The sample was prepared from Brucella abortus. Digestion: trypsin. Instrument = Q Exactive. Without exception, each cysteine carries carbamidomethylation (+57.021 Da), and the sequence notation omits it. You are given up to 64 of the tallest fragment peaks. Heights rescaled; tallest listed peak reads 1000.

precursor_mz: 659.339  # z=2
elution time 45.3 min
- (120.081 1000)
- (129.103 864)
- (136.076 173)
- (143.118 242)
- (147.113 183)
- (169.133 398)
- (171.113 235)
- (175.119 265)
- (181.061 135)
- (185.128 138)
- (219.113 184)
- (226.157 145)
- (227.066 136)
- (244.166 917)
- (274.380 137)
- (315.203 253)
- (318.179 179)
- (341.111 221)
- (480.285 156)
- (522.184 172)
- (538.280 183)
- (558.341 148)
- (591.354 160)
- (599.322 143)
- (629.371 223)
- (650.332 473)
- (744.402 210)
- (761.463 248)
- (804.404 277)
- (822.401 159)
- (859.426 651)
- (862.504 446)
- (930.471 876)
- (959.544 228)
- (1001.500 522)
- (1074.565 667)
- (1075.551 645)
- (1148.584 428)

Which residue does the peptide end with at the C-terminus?
K, that is, lysine.

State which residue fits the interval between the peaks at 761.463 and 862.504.
That is a gap of 101.041, so it matches threonine (T) (residue mass 101.048).

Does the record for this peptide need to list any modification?
No, none.

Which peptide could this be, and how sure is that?
QDDPTGILYAPK [confident, 99%]

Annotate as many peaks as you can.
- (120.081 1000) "unassigned"
- (129.103 864) "y1-H2O"
- (136.076 173) "imm Y"
- (143.118 242) "unassigned"
- (147.113 183) "y1"
- (169.133 398) "unassigned"
- (171.113 235) "unassigned"
- (175.119 265) "unassigned"
- (181.061 135) "unassigned"
- (185.128 138) "unassigned"
- (219.113 184) "unassigned"
- (226.157 145) "y2-H2O"
- (227.066 136) "b2-NH3"
- (244.166 917) "y2"
- (274.380 137) "unassigned"
- (315.203 253) "y3"
- (318.179 179) "unassigned"
- (341.111 221) "b3-H2O"
- (480.285 156) "y9(2+)"
- (522.184 172) "unassigned"
- (538.280 183) "unassigned"
- (558.341 148) "unassigned"
- (591.354 160) "y5"
- (599.322 143) "unassigned"
- (629.371 223) "unassigned"
- (650.332 473) "p-H2O(2+)"
- (744.402 210) "unassigned"
- (761.463 248) "y7"
- (804.404 277) "unassigned"
- (822.401 159) "b8-H2O"
- (859.426 651) "unassigned"
- (862.504 446) "y8"
- (930.471 876) "unassigned"
- (959.544 228) "y9"
- (1001.500 522) "unassigned"
- (1074.565 667) "y10"
- (1075.551 645) "unassigned"
- (1148.584 428) "unassigned"

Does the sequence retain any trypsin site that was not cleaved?
The peptide contains none.

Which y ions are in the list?
y1, y2, y3, y5, y7, y8, y9 and y10.

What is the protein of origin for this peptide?
Tyrosine recombinase XerD (xerD, P0C122), residues 94 to 105.

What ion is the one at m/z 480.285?
At m/z 480.285: y9(2+), corresponding to the last 9 residues (PTGILYAPK), charge 2+.